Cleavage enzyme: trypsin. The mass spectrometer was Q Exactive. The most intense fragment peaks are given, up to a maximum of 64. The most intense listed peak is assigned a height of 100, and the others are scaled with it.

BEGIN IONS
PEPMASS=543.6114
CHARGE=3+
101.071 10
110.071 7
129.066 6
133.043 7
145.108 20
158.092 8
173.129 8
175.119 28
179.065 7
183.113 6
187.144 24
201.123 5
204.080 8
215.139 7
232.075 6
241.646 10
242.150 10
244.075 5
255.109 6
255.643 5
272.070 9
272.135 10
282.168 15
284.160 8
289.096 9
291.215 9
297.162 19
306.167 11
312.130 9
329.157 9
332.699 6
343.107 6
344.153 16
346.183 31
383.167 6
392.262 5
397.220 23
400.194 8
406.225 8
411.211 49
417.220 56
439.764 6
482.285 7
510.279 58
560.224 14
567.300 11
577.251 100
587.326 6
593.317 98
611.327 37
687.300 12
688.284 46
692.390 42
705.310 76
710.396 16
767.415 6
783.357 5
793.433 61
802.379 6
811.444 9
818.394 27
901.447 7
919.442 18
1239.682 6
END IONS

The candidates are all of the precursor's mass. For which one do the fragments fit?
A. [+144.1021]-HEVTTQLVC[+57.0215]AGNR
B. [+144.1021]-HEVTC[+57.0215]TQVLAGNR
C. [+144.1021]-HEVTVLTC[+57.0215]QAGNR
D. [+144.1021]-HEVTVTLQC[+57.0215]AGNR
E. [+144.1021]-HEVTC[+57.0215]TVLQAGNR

D, i.e. [+144.1021]-HEVTVTLQC[+57.0215]AGNR.

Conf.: 0.99
Interpreted peaks:
* 577.251 = y5
* 593.317 = b4-H2O
* 705.310 = y6
* 793.433 = b6-H2O
* 510.279 = b3
* 417.220 = y4
* 411.211 = b2
* 688.284 = y6-NH3
* 692.390 = b5-H2O
* 611.327 = b4
* 346.183 = y3
* 175.119 = y1
* 818.394 = y7
* 187.144 = int TL-CO
* 397.220 = b6-H2O^2
* 145.108 = cleaved tag
* 297.162 = b4-H2O^2
* 919.442 = y8
* 710.396 = b5
* 282.168 = b1
* 560.224 = y5-NH3
* 306.167 = b4^2
* 101.071 = immonium Q
* 242.150 = int LQ
* 272.135 = y2-NH3
* 289.096 = int QC[+57.0215]
* 329.157 = y3-NH3
* 811.444 = b6
* 400.194 = y4-NH3
* 406.225 = b6^2
* 158.092 = y1-NH3
* 204.080 = int C[+57.0215]A-CO
* 173.129 = int VT-CO
* 110.071 = immonium H
* 133.043 = immonium C(cam)
* 482.285 = a3
* 215.139 = int TL
* 232.075 = int C[+57.0215]A
* 129.066 = int AG
* 183.113 = int VT-H2O
* 201.123 = int VT
* 255.643 = b3^2